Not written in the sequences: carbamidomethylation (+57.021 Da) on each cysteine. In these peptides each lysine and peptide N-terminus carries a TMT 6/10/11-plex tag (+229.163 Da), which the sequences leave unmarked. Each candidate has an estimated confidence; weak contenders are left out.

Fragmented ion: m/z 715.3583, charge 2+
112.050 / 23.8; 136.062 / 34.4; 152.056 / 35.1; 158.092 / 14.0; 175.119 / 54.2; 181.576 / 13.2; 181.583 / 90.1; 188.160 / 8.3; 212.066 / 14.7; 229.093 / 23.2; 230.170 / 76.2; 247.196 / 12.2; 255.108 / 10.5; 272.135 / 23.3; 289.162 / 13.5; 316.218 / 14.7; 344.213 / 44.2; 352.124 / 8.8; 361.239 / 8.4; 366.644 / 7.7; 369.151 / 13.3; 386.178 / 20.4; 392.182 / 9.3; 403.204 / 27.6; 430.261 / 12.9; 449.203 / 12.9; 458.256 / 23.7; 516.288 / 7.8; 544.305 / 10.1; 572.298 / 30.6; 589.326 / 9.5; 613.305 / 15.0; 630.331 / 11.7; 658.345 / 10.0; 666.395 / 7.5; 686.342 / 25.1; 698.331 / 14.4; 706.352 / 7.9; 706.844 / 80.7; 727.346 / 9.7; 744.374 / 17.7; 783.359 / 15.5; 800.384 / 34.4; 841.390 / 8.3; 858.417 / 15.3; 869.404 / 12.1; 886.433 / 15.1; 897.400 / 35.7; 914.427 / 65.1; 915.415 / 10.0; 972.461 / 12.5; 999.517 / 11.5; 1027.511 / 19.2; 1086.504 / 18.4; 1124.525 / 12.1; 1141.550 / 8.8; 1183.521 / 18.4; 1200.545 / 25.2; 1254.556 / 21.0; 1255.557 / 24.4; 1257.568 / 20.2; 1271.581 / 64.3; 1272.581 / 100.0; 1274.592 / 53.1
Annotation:
175.12,y1 +R
289.16,y2 +N
403.20,y3 +N
630.33,y5 +IN
744.37,y6 +N
858.42,y7 +N
972.46,y8 +N
1086.50,y9 +N
344.21,b1 +N
458.26,b2 +N
572.30,b3 +N
686.34,b4 +N
800.38,b5 +N
1027.51,b7 +IN
1141.55,b8 +N
158.09,y1-NH3
272.14,y2-NH3
386.18,y3-NH3
613.31,y5-NH3
727.35,y6-NH3
841.39,y7-NH3
783.36,b5-NH3
1124.53,b8-NH3
316.22,a1
430.26,a2
544.31,a3
658.35,a4
999.52,a7
706.35,precursor-H2O^2
706.84,precursor-NH3^2
230.17,intact tag
Top hit: NNNNNINNNR - about even, 45% or NNNNINNNNR - less likely, 30% or another sequence or form - less likely, 25%
These differ by one swap of neighbours.
Neutral mass: 1428.702 Da

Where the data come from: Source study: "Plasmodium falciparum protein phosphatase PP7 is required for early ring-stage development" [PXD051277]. The sample is from Plasmodium falciparum 3D7. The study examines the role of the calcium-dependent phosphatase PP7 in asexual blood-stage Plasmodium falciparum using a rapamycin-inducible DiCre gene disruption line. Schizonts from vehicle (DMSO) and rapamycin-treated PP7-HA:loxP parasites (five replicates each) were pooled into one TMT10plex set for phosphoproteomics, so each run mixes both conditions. Sample details: strain: 3D7 DiCre PP7-HA:loxP; material: schizonts (saponin-lysed parasite pellet); medium: RPMI 1640 with Albumax II in human erythrocytes; extract: SMOAC phosphopeptide enrichment, basic reversed-phase fractionation; tmt channels: vehicle (DMSO) vs rapamycin-induced PP7 disruption, 5 each; fraction: fraction 4. Digestion: trypsin. The spectra come from Orbitrap Eclipse, and fragmentation was by HCD.